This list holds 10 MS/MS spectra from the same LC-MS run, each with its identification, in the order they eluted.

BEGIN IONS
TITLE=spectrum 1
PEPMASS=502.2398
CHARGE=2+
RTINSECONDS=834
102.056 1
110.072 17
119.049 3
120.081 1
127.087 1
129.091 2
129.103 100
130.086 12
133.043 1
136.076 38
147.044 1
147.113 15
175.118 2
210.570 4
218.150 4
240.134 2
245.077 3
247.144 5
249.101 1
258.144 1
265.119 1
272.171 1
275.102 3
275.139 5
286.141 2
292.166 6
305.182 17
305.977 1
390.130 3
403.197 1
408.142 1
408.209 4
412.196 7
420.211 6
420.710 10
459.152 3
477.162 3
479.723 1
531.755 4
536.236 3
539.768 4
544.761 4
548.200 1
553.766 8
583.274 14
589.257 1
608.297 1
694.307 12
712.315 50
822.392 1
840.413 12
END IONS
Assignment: YKEYDSAK
How sure: confident, 99%
Close rivals: -
Error: -0.8 ppm; Observed mass: 1002.465 Da
What each peak is:
102.056,imm. E
129.103,y1-H2O
130.086,y1-NH3
136.076,imm. Y
147.113,y1
218.150,y2
240.134,internal KE-H2O
258.144,internal KE
275.139,b2-NH3
292.166,b2
305.182,y3
390.130,internal EYD-H2O
403.197,b3-H2O
408.142,internal EYD
412.196,y7-NH3++
420.211,y4
420.710,y7++
536.236,internal KEYD
583.274,y5
694.307,y6-H2O
712.315,y6
840.413,y7

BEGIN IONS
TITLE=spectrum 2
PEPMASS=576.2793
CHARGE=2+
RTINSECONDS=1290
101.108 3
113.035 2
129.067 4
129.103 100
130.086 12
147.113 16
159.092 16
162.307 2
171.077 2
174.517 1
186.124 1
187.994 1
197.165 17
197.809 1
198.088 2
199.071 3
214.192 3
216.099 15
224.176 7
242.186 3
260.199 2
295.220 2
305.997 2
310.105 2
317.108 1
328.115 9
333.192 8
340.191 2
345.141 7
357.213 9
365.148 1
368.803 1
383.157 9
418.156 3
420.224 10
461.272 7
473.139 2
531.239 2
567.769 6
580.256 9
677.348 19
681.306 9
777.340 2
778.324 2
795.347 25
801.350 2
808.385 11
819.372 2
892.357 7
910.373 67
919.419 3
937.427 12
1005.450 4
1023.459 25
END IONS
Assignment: KIDNTC[Carbamidomethyl]SWK
How sure: confident, 99%
Close rivals: -
Error: -0.0 ppm; Observed mass: 1150.544 Da
What each peak is:
101.108,a1
129.103,y1-H2O
130.086,y1-NH3
147.113,y1
159.092,imm. W
214.192,a2
224.176,b2-H2O
242.186,b2
333.192,y2
340.191,b3-NH3
357.213,b3
420.224,y3
567.769,precursor-NH3++
580.256,y4
681.306,y5
777.340,y6-H2O
778.324,y6-NH3
795.347,y6
801.350,b7-H2O
819.372,b7
892.357,y7-H2O
910.373,y7
1005.450,b8
1023.459,y8
Another precursor seems to contribute: TNEMTDSNIK, charge 2, m/z 576.76; its peaks: b2 216.099, y2 260.199, b3 345.141, y4 461.272, y6 677.348, y7 808.385, y8 937.427

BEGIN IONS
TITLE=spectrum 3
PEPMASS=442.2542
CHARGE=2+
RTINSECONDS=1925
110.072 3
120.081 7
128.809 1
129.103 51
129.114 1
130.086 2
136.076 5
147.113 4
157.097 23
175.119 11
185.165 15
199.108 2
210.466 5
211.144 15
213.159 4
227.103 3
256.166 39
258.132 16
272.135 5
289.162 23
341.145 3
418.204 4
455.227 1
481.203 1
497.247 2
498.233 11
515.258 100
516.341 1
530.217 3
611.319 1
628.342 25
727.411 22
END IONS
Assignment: GVVIPENR
How sure: confident, 99%
Close rivals: -
Error: +1.7 ppm; Observed mass: 882.494 Da
What each peak is:
129.103,a2
129.114,imm. R
157.097,b2
175.119,y1
185.165,internal VI-CO
199.108,internal PE-CO
211.144,internal IP
213.159,internal VI
227.103,internal PE
256.166,b3
258.132,y4++
272.135,y2-NH3
289.162,y2
341.145,internal PEN
418.204,y3
497.247,y4-H2O
498.233,y4-NH3
515.258,y4
611.319,y5-NH3
628.342,y5
727.411,y6

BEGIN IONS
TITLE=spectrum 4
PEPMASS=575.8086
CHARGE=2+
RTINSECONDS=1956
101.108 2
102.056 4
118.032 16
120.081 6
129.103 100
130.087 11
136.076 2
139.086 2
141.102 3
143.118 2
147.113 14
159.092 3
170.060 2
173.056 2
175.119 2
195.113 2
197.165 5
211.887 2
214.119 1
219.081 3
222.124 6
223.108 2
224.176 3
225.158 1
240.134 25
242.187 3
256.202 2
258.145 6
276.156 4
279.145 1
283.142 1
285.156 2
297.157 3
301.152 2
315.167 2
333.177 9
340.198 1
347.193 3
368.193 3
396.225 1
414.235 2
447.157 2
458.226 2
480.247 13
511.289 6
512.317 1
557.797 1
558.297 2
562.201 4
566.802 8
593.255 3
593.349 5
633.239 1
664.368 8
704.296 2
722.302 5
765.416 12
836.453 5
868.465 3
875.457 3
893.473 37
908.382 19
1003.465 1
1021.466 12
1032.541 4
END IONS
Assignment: EKGATALFGEK
How sure: confident, 99%
Close rivals: -
Error: -0.3 ppm; Observed mass: 1149.603 Da
What each peak is:
101.108,imm. K
102.056,a1
120.081,imm. F
129.103,y1-H2O
130.087,y1-NH3
147.113,y1
240.134,b2-H2O
258.145,b2
276.156,y2
297.157,b3-H2O
301.152,internal GATA
315.167,b3
333.177,y3
368.193,b4-H2O
480.247,y4
511.289,y10++
566.802,precursor-H2O++
664.368,y6
765.416,y7
836.453,y8
875.457,b9
893.473,y9

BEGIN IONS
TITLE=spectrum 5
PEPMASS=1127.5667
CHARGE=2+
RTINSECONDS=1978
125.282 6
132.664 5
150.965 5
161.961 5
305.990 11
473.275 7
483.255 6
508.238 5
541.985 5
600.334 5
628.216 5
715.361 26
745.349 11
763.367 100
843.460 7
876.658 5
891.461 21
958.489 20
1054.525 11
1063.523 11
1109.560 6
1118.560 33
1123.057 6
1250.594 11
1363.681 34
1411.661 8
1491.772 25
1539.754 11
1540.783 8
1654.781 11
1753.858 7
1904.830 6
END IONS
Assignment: KGDTVVDKDEYIKPGTTMEK
How sure: confident, 99%
Close rivals: -
Error: -0.5 ppm; Observed mass: 2253.119 Da
What each peak is:
483.255,b5-H2O
508.238,y4
600.334,b6
715.361,b7
745.349,y7-H2O
763.367,y7
843.460,b8
891.461,y8
958.489,b9
1054.525,b19++
1063.523,y19++
1118.560,precursor-H2O++
1250.594,b11
1363.681,b12
1411.661,y12
1491.772,b13
1539.754,y13
1654.781,y14
1753.858,y15

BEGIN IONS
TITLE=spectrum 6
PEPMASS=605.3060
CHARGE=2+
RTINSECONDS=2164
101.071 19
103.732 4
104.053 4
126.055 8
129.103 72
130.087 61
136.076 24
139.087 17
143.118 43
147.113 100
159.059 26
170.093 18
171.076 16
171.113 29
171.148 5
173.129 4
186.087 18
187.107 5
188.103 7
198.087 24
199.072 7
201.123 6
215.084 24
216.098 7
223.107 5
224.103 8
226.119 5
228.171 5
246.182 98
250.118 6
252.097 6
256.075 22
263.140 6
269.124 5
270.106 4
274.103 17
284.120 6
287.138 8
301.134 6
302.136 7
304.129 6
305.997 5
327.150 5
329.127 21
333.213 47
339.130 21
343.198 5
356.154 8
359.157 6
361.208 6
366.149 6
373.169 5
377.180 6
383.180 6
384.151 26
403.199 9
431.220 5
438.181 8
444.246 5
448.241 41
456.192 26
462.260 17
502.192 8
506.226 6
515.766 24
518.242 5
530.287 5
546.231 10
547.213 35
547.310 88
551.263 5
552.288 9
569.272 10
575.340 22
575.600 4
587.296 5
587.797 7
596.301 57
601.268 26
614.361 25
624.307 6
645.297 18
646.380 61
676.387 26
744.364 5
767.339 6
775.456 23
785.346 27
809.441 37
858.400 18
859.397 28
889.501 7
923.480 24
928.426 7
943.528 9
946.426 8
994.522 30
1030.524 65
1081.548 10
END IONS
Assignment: QSANYVVDSVK
How sure: probable, 90%
Close rivals: -
Error: -5.2 ppm; Observed mass: 1208.597 Da
What each peak is:
101.071,a1
129.103,y1-H2O
130.087,y1-NH3
136.076,imm. Y
147.113,y1
186.087,internal AN
187.107,internal SV
188.103,a2
198.087,b2-H2O
199.072,b2-NH3
216.098,b2
228.171,y2-H2O
246.182,y2
263.140,internal YV
269.124,b3-H2O
270.106,b3-NH3
287.138,b3
302.136,internal VDS
333.213,y3
377.180,internal NYV
384.151,b4-NH3
448.241,y4
530.287,y5-NH3
546.231,b5-H2O
547.213,b5-NH3
547.310,y5
596.301,precursor-H2O++
645.297,b6-H2O
646.380,y6
744.364,b7-H2O
809.441,y7
859.397,b8-H2O
923.480,y8
946.426,b9-H2O
994.522,y9
1081.548,y10

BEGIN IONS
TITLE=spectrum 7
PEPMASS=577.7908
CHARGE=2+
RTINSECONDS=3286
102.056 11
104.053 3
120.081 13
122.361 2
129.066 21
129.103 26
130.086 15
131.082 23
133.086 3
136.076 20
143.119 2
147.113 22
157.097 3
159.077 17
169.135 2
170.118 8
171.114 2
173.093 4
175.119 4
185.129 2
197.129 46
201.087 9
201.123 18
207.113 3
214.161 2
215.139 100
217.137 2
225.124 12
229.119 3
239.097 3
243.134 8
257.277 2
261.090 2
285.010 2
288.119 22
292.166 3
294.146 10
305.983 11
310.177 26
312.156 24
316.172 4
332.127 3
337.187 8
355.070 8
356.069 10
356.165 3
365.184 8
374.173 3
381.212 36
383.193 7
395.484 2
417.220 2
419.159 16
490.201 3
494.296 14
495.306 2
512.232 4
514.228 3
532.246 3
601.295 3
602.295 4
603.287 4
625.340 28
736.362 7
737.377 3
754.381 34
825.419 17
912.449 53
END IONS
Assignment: EISAEMIAYK
How sure: confident, 99%
Close rivals: -
Error: -1.6 ppm; Observed mass: 1153.567 Da
What each peak is:
102.056,a1
104.053,imm. M
129.103,y1-H2O
130.086,y1-NH3
131.082,internal SA-CO
136.076,imm. Y
147.113,y1
159.077,internal SA
173.093,internal AE-CO
185.129,internal IA
201.087,internal AE
201.123,internal IS
215.139,a2
225.124,b2-H2O
243.134,b2
261.090,internal EM
288.119,internal SAE
292.166,y2-H2O
310.177,y2
312.156,b3-H2O
316.172,internal MIA
332.127,internal AEM
356.165,internal EMI-H2O
374.173,internal EMI
381.212,y3
383.193,b4-H2O
419.159,internal SAEM
494.296,y4
512.232,b5-H2O
625.340,y5
754.381,y6
825.419,y7
912.449,y8

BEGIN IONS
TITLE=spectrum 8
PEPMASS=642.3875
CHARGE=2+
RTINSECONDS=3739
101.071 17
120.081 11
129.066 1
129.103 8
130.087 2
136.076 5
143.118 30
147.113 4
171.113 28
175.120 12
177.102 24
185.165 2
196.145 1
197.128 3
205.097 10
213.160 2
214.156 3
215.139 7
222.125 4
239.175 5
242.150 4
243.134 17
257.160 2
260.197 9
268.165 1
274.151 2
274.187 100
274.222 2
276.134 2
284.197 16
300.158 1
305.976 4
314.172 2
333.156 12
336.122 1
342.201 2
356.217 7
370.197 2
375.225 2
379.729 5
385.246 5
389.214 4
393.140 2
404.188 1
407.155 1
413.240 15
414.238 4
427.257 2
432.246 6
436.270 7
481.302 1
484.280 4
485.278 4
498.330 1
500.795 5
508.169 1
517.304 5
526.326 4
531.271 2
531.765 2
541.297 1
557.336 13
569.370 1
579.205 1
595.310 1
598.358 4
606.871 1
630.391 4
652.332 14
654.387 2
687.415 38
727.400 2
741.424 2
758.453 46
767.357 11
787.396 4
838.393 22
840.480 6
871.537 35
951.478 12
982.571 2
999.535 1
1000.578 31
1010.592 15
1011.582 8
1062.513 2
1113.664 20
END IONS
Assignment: AVLELAGLKDVR
How sure: confident, 99%
Close rivals: -
Error: -0.3 ppm; Observed mass: 1282.760 Da
What each peak is:
101.071,internal AG-CO
129.066,internal AG
143.118,a2
171.113,b2
175.120,y1
185.165,internal VL-CO
213.160,internal VL
215.139,internal LE-CO
242.150,internal LAG
243.134,internal LE
257.160,y2-NH3
274.187,y2
284.197,b3
314.172,internal ELA
342.201,internal VLE
356.217,internal LEL
379.729,y7++
385.246,a4
389.214,y3
413.240,b4
414.238,internal GLKD
427.257,internal LELA
436.270,y8++
498.330,a5
500.795,y9++
517.304,y4
526.326,b5
557.336,y10++
598.358,y11-NH3++
606.871,y11++
630.391,y5
654.387,b7
687.415,y6
741.424,y7-NH3
758.453,y7
871.537,y8
982.571,y9-H2O
1000.578,y9
1010.592,b10
1113.664,y10

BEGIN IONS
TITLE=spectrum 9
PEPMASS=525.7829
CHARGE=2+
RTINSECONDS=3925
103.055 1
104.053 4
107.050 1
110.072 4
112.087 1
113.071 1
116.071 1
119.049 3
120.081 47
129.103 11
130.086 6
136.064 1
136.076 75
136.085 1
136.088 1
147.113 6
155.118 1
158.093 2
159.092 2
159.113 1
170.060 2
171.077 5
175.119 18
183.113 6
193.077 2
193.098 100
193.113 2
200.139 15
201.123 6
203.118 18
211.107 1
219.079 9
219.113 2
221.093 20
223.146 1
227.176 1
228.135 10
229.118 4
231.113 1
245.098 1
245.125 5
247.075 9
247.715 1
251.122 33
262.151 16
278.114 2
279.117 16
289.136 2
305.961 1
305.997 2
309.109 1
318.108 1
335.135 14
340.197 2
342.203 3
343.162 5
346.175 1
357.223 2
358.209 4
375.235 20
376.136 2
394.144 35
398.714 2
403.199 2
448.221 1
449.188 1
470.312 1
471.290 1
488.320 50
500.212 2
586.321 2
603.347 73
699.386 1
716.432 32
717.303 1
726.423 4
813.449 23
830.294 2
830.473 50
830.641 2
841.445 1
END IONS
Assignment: GYNLDILSR
How sure: confident, 99%
Close rivals: -
Error: +0.7 ppm; Observed mass: 1049.551 Da
What each peak is:
112.087,imm. R-NH3
136.076,imm. Y
158.093,y1-NH3
175.119,y1
183.113,internal LS-H2O
193.098,a2
200.139,internal NL-CO
201.123,internal LS
221.093,b2
227.176,internal IL
228.135,internal NL
229.118,internal LD
245.125,y2-NH3
262.151,y2
278.114,internal YN
318.108,b3-NH3
335.135,b3
342.203,internal LDI
343.162,internal NLD
357.223,y3-H2O
358.209,y3-NH3
375.235,y3
448.221,b4
470.312,y4-H2O
471.290,y4-NH3
488.320,y4
586.321,y5-NH3
603.347,y5
716.432,y6
813.449,y7-NH3
830.473,y7

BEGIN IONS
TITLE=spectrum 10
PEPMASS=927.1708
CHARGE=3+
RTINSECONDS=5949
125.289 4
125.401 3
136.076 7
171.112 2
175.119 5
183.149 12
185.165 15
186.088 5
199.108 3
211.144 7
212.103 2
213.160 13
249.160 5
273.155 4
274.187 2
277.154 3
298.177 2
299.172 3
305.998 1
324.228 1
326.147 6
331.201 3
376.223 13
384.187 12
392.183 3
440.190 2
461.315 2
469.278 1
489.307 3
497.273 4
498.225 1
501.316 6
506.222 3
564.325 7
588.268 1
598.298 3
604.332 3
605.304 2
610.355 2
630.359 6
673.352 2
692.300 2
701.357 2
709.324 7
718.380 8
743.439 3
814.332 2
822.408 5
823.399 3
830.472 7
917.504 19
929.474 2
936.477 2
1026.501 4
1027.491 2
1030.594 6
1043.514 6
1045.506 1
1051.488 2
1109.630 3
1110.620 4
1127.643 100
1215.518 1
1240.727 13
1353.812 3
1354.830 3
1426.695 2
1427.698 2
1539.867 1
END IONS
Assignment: VIYIDNPNNPTGQIIPLSSIENIVR
How sure: confident, 99%
Close rivals: -
Error: -0.4 ppm; Observed mass: 2778.491 Da
What each peak is:
136.076,imm. Y
171.112,internal PT-CO
175.119,y1
183.149,internal IP-CO
185.165,a2
186.088,internal GQ
199.108,internal PT
211.144,internal IP
212.103,internal NP
213.160,b2
249.160,internal IY-CO
274.187,y2
277.154,internal IY
298.177,internal PLS
299.172,internal GQI
324.228,internal IIP
326.147,internal NPN
376.223,b3
384.187,internal PTGQ
392.183,internal YID
440.190,internal NPNN
461.315,a4
489.307,b4
497.273,internal PTGQI
501.316,y4
506.222,internal YIDN
564.325,y10++
604.332,b5
610.355,internal PTGQII
630.359,y5
701.357,b6-NH3
718.380,b6
743.439,y6
830.472,y7
917.504,y8
929.474,b8
1030.594,y9
1043.514,b9
1109.630,y10-H2O
1110.620,y10-NH3
1127.643,y10
1240.727,y11
1353.812,y12
1426.695,b13
1427.698,b13 M+1

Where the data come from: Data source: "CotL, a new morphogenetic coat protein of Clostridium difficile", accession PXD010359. Material from Clostridioides difficile 630 was analysed. Spore protein pellets in 8 M urea/100 mM NH4HCO3, sonicated, reduced (TCEP), alkylated (iodoacetamide), digested with Lys-C then trypsin, C18 desalted; nLC-1000 coupled to Q Exactive HF, DDA. Conditions of this sample: strain: 630; material: spores; extract: total spore proteins, urea 8 M. Proteins were proteolysed with trypsin. Fragmentation was carried out by HCD, with Q Exactive HF as the instrument.